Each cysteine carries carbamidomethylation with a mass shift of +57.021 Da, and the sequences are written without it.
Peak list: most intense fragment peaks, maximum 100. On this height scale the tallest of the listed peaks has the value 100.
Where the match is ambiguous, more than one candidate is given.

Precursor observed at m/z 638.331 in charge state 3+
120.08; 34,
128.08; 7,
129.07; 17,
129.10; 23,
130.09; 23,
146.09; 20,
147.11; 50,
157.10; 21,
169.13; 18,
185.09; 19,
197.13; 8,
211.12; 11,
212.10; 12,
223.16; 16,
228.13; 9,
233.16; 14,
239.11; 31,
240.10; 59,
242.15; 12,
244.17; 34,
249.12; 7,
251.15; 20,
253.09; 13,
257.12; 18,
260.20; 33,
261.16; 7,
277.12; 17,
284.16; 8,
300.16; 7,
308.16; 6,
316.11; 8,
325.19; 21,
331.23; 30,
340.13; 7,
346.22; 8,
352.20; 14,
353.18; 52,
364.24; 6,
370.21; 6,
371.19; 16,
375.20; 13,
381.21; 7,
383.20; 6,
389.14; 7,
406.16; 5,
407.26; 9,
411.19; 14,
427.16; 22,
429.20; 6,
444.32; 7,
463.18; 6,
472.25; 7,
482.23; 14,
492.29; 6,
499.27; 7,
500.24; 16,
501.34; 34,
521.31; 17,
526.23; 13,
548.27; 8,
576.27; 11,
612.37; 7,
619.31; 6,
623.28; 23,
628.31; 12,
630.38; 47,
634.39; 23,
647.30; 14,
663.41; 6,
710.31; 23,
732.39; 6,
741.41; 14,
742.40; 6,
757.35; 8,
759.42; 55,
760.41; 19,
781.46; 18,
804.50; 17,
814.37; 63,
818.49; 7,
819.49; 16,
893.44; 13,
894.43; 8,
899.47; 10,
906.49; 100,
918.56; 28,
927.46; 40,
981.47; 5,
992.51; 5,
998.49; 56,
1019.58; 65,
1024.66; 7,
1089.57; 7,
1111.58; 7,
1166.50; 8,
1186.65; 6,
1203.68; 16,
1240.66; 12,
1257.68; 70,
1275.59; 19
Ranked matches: {"SPVSSHDPSTNGLINFIK": "very strong, 99%"}
Calculated mass: 1911.9690 Da
Precursor neutral mass: 1911.971 Da
Stretches of unproven order: S1-P2, S5-D7, P8-S9
Peak identities:
120.08 → imm(F)
129.10 → y1-H2O
130.09 → y1-NH3
147.11 → y1
157.10 → a2
185.09 → b2
260.20 → y2
261.16 → y4++
284.16 → b3
340.13 → int SHD
353.18 → b4-H2O
371.19 → b4
375.20 → int INF
407.26 → y3
427.16 → int SSHD
521.31 → y4
623.28 → int PVSSHD
634.39 → y5
710.31 → b7
804.50 → y7
918.56 → y8
1019.58 → y9
1166.50 → b12
1186.65 → y11-NH3
1203.68 → y11
Further peaks fit a co-eluting peptide: QQLFEEGLAIK, charge 2, m/z 638.35; its peaks: b2 257.12, y3 331.23, b3 370.21, y4 444.32, y5 501.34, y6 630.38, y7 759.42, y8 906.49

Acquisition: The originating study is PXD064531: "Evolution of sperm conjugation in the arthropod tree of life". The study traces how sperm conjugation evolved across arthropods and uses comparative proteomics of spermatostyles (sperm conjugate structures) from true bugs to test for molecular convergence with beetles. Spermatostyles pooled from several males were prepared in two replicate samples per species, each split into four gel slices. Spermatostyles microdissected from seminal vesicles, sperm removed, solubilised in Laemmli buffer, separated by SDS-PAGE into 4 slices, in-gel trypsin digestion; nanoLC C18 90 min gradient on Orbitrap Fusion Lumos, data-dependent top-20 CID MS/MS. Recorded for this sample: organism: Cuerna striata; material: spermatostyles (pooled from several males); extract: SDS-PAGE gel slice, in-gel tryptic digest; fraction: gel slice 3. Proteolysis: trypsin. Spectra were acquired on Orbitrap Fusion Lumos.